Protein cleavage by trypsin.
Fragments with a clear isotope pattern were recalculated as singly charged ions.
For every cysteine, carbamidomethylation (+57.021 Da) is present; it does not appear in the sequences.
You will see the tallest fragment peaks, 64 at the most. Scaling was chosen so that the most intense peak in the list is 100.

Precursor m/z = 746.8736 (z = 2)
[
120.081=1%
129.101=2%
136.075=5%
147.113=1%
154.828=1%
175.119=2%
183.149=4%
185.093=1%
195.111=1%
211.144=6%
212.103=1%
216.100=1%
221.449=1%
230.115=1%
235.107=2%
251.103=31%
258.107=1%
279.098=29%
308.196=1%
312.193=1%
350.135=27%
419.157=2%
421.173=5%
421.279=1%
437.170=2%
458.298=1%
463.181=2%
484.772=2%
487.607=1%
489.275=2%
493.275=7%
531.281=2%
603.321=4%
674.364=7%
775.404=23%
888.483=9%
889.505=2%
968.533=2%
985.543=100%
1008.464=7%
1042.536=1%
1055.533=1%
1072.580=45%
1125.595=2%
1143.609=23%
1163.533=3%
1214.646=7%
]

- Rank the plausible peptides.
  DYAASPLTANSLNR
Assignment confidence: 0.99

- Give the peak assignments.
  - 136.075: immonium Y
- 175.119: y1
- 183.149: internal-PL-CO
- 185.093: internal-SP
- 211.144: internal-PL
- 212.103: internal-AAS-H2O
- 230.115: internal-AAS
- 235.107: internal-YA
- 251.103: a2
- 279.098: b2
- 312.193: internal-PLT
- 350.135: b3
- 421.173: b4
- 489.275: y4
- 493.275: y9++
- 603.321: y5
- 674.364: y6
- 775.404: y7
- 888.483: y8
- 985.543: y9
- 1072.580: y10
- 1125.595: y11-H2O
- 1143.609: y11
- 1214.646: y12

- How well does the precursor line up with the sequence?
  The m/z should be 746.8732 in theory, so the error is +0.6 ppm.

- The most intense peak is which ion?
  The ion observed at m/z 985.543 is y9. It represents the last 9 residues (PLTANSLNR), charge 1+.